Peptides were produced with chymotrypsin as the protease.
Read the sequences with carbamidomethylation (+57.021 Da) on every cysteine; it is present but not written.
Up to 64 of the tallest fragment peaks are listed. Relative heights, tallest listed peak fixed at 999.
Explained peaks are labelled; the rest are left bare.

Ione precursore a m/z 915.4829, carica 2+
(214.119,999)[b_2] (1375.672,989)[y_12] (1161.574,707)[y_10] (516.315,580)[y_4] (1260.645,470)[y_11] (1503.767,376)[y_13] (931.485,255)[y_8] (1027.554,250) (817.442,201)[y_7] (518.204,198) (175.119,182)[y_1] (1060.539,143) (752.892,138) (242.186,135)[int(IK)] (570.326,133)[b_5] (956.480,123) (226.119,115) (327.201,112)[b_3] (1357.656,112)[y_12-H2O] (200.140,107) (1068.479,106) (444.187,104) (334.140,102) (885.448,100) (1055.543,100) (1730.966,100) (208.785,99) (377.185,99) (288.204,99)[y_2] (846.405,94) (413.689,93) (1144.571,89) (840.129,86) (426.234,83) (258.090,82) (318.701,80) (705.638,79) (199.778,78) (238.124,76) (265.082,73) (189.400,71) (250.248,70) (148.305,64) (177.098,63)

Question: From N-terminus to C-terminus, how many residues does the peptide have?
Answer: Length: 16 residues.

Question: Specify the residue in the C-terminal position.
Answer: Arginine (R).

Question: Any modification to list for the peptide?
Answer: Negative.

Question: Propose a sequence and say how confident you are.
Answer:
1) VNIKDVTENSVDEVIR: 99%

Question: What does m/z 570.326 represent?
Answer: mz=570.326; ion=b_5; description=the first 5 residues (VNIKD), charge 1+